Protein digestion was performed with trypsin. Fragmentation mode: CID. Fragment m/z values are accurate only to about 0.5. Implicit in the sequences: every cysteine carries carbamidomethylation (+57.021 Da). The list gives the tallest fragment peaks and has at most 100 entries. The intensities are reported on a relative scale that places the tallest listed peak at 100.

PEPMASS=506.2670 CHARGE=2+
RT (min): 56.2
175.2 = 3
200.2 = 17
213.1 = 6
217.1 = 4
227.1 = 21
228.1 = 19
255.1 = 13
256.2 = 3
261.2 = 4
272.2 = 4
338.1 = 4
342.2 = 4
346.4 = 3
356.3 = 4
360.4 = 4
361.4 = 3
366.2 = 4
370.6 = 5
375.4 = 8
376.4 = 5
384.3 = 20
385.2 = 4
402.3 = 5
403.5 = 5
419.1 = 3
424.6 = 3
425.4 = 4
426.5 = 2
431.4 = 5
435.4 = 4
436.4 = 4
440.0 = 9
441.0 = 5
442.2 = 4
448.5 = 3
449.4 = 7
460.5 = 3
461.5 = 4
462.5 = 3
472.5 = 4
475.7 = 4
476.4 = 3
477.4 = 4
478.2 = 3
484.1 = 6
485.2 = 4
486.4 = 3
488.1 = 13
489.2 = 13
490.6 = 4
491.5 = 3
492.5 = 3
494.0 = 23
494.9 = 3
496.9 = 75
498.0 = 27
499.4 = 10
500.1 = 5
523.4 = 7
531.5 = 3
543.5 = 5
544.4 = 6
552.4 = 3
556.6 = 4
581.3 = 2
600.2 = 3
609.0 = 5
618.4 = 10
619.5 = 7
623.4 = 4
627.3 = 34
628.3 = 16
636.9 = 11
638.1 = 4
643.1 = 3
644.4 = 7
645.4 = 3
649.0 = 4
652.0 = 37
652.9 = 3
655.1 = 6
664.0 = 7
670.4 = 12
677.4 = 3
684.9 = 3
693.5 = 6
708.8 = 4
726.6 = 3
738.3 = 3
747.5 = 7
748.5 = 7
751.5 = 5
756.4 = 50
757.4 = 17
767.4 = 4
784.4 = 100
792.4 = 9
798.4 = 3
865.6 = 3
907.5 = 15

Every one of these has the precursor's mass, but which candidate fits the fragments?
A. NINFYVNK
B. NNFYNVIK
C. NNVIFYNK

A

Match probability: 99%
Peaks accounted for: 200.2 a2 | 261.2 y2 | 489.2 b4 | 496.9 parent-18^2 | 670.4 y5 | 784.4 y6